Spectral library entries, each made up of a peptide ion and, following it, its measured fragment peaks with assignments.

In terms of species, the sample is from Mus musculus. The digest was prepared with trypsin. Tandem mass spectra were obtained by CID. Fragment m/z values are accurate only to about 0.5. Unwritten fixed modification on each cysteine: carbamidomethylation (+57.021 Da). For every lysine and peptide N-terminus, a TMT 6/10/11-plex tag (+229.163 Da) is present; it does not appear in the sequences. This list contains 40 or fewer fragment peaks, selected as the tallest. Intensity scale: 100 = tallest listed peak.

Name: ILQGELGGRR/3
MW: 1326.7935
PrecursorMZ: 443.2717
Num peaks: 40
175.1 8 y1
271.1 42
271.9 18
279.7 41 y5(2+)
343.2 4 b1
372.8 4 y7(2+)
385.1 10
402.1 4
408.0 11
410.2 100
410.9 69
416.9 7
421.5 6
422.6 4
423.6 4
425.8 50
428.1 19
429.1 7
431.5 3
434.0 7
434.7 5
437.2 32
456.2 7 b2
471.9 10
493.3 7 y9(2+)
508.1 64
509.3 25
524.2 3
528.4 7
541.2 6
549.4 5
558.1 4 y5
577.2 27 b9(2+)
584.2 8 b3
585.6 43
586.7 38
641.1 8 b4
770.4 24 b5
786.2 12
787.2 4
Confidence: 0.99

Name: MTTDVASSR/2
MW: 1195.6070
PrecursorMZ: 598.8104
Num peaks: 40
230.1 5
361.1 8 b1
449.7 6
459.0 7
462.1 5 b2
493.3 5
502.3 6
505.0 8
519.1 96 y5
520.1 11 y5 iso1
528.8 15
563.7 8
570.0 11
574.4 31
576.6 18
577.7 10
580.9 6
583.4 5
584.1 8
586.6 6
589.6 34 precursor-H2O(2+)
591.9 7
592.7 17
645.3 17
678.1 100 b4
679.1 9 b4 iso1
690.1 5
720.0 6
773.7 5
777.2 14 b5
810.3 6
836.1 14 y8
848.2 15 b6
935.2 6 b7
967.1 5
1022.2 5 b8
1039.0 12
1040.3 7
1041.3 6
1042.3 6
Confidence: 0.99

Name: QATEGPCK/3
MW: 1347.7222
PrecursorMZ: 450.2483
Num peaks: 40
285.9 2
317.2 29 y3(2+)
329.8 3
331.2 3
345.8 28 y4(2+)
358.6 5 b5(2+)
376.2 7 y1
377.3 2 y1 iso1
386.3 3
401.2 2
408.0 4
410.3 5 y5(2+)
414.8 11
415.5 7
418.3 5
423.8 100
424.7 4
427.2 1
429.1 6 b2
430.1 6
431.9 6
433.2 3
434.2 2
436.1 2
438.3 19
439.7 2
441.3 4
444.3 38 precursor-H2O(3+)
487.2 4
530.2 3 b3
536.1 2
577.2 2
591.2 3
596.5 6
633.3 3 y3
647.2 2
659.2 12 b4
660.2 2 b4 iso1
716.2 10 b5
717.2 2 b5 iso1
Confidence: 0.99

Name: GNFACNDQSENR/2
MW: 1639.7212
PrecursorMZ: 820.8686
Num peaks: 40
289.3 8 y2
401.3 3 b2
472.2 5
548.3 8 b3
615.2 10 y5-H2O
616.2 12 y5-NH3
617.3 6 y5-NH3 iso1
619.3 6 b4
620.2 5
633.2 37 y5
634.2 29
689.3 5
748.4 3 y6
757.4 5
775.8 6
779.2 3 b5
780.3 5
800.3 3
803.3 12
804.3 27
812.7 100 precursor-NH3(2+)
894.4 4
992.4 4
1008.3 26 b7
1009.5 65
1022.3 3 y8
1023.3 5
1094.3 6
1137.5 7
1224.5 6
1241.5 3
1352.5 3 b10
1353.6 14
1412.7 4
1467.6 7
1483.6 5
1484.7 7
1485.5 8
1486.5 7
1487.6 6
Confidence: 0.99

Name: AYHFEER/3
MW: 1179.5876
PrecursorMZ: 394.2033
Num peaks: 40
120.1 10 F immonium
175.1 9 y1
287.4 70
290.9 17 y4(2+)
301.4 100 b1 or b3(2+)
304.2 32 y2
305.1 5
344.4 9
359.4 15 y5(2+)
360.9 8
362.1 5
367.9 15
373.3 14
374.1 11
374.8 26 b4(2+)
376.2 6
377.0 11
379.0 6
380.2 5
383.6 7
385.6 11
388.5 24 precursor-H2O(3+)
389.9 8
415.3 5 y3-H2O
425.4 5
433.3 57 y3
434.3 9 y3 iso1
439.5 40 b5(2+)
464.3 75 b2
465.3 20 b2 iso1
466.2 7
503.7 13 b6(2+)
504.3 9
512.7 24
514.0 13
580.3 94 y4
581.3 28 y4 iso1
582.3 4
601.3 32 b3
602.4 10 b3 iso1
Confidence: 0.99

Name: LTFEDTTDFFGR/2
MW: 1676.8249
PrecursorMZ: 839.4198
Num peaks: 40
315.2 8 a1
343.3 23 b1
376.2 7
444.2 11 b2
509.2 14 y4-NH3
526.2 88 y4
572.4 8
591.3 14 b3
720.3 15 b4
736.9 12
742.5 27 y6
785.7 9
786.7 14
790.8 9
798.0 7
803.7 10
804.4 9
805.8 6
813.1 11
817.3 47 b5-H2O
818.4 18 b5-H2O iso1
819.3 6
824.2 10
830.3 45 precursor-H2O(2+)
835.4 33 b5
843.3 45 y7
903.5 7
946.0 8
958.3 14 y8
1043.6 7
1087.3 9 y9
1152.6 100 b8
1234.4 13 y10
1299.5 10 b9
1335.5 36 y11
1448.8 7
1519.5 7
1520.5 10
1522.5 10
1523.4 8
Confidence: 0.99